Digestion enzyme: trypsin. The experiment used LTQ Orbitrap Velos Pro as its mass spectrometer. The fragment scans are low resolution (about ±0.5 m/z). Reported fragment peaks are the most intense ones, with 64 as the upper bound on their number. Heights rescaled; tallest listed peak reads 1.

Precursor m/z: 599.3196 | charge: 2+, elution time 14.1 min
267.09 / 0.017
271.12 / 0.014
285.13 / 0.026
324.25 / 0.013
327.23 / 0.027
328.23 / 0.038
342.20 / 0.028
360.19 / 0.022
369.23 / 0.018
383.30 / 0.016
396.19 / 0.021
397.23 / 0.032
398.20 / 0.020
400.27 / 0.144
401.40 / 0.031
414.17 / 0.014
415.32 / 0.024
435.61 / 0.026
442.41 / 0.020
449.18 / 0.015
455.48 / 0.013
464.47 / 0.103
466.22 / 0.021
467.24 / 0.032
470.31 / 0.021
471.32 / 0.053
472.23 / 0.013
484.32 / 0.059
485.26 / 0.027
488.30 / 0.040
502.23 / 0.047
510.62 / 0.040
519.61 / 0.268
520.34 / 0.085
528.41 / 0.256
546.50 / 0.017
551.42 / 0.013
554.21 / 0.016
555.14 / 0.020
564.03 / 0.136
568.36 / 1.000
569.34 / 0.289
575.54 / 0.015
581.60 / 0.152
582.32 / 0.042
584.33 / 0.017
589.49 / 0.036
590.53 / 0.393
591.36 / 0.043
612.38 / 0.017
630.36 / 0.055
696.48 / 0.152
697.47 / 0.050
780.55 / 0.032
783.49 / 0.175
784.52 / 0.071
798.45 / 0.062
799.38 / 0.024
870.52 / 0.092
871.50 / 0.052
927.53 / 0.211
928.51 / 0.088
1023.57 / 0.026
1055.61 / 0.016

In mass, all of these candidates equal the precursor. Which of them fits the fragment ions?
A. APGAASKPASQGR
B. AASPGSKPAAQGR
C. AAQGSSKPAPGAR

Candidate C: AAQGSSKPAPGAR. Series b and y, matched ions: 5 for A, 11 for B and 20 for C.

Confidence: confident
Peaks accounted for: 400.27 (y4); 471.32 (y5); 568.36 (y6); 696.48 (y7); 783.49 (y8); 870.52 (y9); 927.53 (y10); 464.47 (y10(2+)); 528.41 (y11(2+)); 564.03 (y12(2+)); 328.23 (b4); 415.32 (b5); 502.23 (b6); 630.36 (b7); 798.45 (b9); 1023.57 (b12); 397.23 (b5-18); 484.32 (b6-18); 612.38 (b7-18); 780.55 (b9-18); 590.53 (precursor-18(2+)); 401.40 (y4 13C); 472.23 (y5 13C); 569.34 (y6 13C); 697.47 (y7 13C); 784.52 (y8 13C); 799.38 (b9 13C); 871.50 (y9 13C); 928.51 (y10 13C)